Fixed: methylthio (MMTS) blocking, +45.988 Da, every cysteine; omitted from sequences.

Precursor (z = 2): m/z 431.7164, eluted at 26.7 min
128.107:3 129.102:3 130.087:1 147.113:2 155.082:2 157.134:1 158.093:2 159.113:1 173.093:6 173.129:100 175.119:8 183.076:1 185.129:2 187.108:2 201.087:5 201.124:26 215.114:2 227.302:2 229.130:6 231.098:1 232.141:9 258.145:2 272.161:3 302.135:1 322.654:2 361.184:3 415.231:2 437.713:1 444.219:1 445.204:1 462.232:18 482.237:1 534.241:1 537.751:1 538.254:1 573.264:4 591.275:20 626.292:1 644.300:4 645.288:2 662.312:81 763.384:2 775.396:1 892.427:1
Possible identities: {"SLAETEGR": "99%"}
Modifications: none
Calculated mass: 861.4192 Da
Precursor mass error: -1.1 ppm
Explained intensity: 89%
Bonds covered: 7 of 7
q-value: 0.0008
From protein: Keratin, type I cytoskeletal 10 (KRT10, P13645)
Organism: Homo sapiens
Measured neutral mass: 861.418 Da
Order not shown by the fragments: none
Peak assignments:
internal LA-CO	157.13
y1-NH3	158.09
internal AE-CO	173.09
a2	173.13
y1	175.12
internal AE-H2O	183.08
internal LA	185.13
internal AE	201.09
b2	201.12
y2-NH3	215.11
internal ET	231.10
y2	232.14
b3	272.16
internal AET	302.14
y6-H2O^2+	322.65
y3	361.18
y4-H2O	444.22
y4-NH3	445.20
y4	462.23
y5-H2O	573.26
y5	591.28
y6-H2O	644.30
y6-NH3	645.29
y6	662.31
y7	775.40

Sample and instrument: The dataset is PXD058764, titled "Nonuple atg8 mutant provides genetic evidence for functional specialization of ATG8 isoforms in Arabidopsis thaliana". The biological source of the sample is Arabidopsis thaliana. The sample: strain: Col-0; material: seedlings, 7-day-old; extract: streptavidin pull-down of biotinylated proteins, on-bead trypsin digest. Proteolysis was carried out with trypsin. Instrument: Orbitrap Exploris 480 (fragmentation by HCD).